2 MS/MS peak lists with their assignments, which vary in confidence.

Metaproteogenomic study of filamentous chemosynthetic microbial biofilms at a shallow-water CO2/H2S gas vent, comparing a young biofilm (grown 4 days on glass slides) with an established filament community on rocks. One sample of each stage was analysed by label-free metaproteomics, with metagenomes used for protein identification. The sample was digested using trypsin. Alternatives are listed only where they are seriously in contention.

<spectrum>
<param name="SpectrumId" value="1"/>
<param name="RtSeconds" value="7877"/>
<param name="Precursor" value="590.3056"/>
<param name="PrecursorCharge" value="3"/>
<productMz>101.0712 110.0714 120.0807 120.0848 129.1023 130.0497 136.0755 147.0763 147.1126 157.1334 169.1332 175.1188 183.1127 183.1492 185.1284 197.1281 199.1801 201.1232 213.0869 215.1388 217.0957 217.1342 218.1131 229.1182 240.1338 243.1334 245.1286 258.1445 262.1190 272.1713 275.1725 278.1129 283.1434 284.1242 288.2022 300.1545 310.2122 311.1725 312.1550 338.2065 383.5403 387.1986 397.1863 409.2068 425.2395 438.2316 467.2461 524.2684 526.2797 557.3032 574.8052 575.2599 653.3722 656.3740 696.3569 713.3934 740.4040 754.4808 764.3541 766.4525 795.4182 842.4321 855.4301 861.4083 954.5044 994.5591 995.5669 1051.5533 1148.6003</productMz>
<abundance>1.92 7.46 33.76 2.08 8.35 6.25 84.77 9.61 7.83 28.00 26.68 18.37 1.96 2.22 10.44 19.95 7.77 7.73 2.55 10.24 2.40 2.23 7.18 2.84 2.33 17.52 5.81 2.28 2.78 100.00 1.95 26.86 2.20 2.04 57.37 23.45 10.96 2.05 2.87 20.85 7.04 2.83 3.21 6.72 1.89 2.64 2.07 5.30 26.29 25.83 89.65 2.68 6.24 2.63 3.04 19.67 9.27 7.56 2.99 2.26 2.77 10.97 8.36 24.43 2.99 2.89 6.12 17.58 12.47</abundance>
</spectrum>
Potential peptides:
1. GGYFPVPPVDSLHDIR, probability 75%
2. GGYFPVPPVDSLHDLR, probability 25%
Neutral mass: 1767.895 Da
Peak annotations (top candidate): y1 at 175.1188 | y2 at 288.2022 | y5 at 653.3722 | y6 at 740.4040 | y7 at 855.4301 | y8 at 954.5044 | y9 at 1051.5533 | y9^2 at 526.2797 | y10 at 1148.6003 | y10^2 at 574.8052 | b3 at 278.1129 | int. PV-CO at 169.1332 | int. SL-H2O at 183.1127 | int. PV at 197.1281 | int. SL at 201.1232 | int. FP-CO at 217.1342 | int. DI at 229.1182 | int. FP at 245.1286 | int. PVD at 312.1550 | int. PPVD at 409.2068 | imm H at 110.0714 | imm F at 120.0807 | imm Y at 136.0755

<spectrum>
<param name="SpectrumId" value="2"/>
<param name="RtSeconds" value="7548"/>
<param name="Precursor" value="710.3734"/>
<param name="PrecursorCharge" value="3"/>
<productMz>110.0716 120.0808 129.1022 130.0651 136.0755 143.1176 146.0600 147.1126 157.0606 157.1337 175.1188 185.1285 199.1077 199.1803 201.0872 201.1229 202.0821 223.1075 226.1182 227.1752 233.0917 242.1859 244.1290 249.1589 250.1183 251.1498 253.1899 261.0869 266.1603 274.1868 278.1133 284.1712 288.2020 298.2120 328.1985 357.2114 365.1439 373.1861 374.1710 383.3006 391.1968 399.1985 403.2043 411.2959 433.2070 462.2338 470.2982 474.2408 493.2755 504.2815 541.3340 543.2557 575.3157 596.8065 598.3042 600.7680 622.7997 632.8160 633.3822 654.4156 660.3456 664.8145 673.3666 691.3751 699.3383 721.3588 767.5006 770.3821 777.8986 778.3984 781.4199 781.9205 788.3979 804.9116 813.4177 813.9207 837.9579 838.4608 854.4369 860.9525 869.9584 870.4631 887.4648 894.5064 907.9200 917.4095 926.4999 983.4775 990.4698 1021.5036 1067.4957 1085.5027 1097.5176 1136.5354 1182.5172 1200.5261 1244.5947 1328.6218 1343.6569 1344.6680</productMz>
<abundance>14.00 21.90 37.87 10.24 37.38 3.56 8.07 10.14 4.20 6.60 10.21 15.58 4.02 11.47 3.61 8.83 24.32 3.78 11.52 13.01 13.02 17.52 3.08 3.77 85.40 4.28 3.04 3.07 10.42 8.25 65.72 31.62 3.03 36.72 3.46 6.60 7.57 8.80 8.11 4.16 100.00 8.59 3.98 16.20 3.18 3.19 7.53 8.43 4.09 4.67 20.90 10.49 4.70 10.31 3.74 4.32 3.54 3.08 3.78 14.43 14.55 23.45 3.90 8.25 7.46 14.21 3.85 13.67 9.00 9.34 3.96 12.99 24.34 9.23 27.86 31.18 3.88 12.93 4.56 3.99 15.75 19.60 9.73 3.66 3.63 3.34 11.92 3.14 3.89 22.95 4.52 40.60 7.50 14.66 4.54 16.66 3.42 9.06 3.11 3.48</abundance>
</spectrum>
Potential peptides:
1. NYLIALLKDPAM[Oxidation]ASNVDHK, probability 75%
2. NYLIALIKDPAM[Oxidation]ASNVDHK, probability 25%
Neutral mass: 2128.098 Da
Peak annotations (top candidate): y1 at 147.1126 | y2 at 284.1712 | y3 at 399.1985 | y6 at 699.3383 | y7 at 770.3821 | y8 at 917.4095 | y10 at 1085.5027 | y10^2 at 543.2557 | y11 at 1200.5261 | y11^2 at 600.7680 | y12 at 1328.6218 | y12^2 at 664.8145 | y13^2 at 721.3588 | y14^2 at 777.8986 | y15^2 at 813.4177 | y16^2 at 869.9584 | y17^2 at 926.4999 | b2 at 278.1133 | b3 at 391.1968 | b4 at 504.2815 | b5 at 575.3157 | y1-H2O at 129.1022 | y2-H2O at 266.1603 | y10-CH4SO at 1021.5036 | y10-H2O at 1067.4957 | y11-CH4SO at 1136.5354 | y11-H2O at 1182.5172 | y12-CH4SO^2 at 632.8160 | y15-CH4SO^2 at 781.4199 | y15-NH3^2 at 804.9116 | y16-CH4SO^2 at 837.9579 | y16-H2O^2 at 860.9525 | y17-CH4SO^2 at 894.5064 | b2-NH3 at 261.0869 | b3-H2O at 373.1861 | b3-NH3 at 374.1710 | a2 at 250.1183 | int. IA-CO at 157.1337 | int. IA at 185.1285 | int. LI-CO at 199.1803 | int. SN at 202.0821 | int. LI at 227.1752 | int. LK at 242.1859 | int. KD at 244.1290 | int. LIA at 298.2120 | int. LKD at 357.2114 | int. LIAL at 411.2959 | int. LLKD at 470.2982 | imm H at 110.0716 | imm Y at 136.0755 | y14^2 isotope at 778.3984 | y15^2 isotope at 813.9207 | y16^2 isotope at 870.4631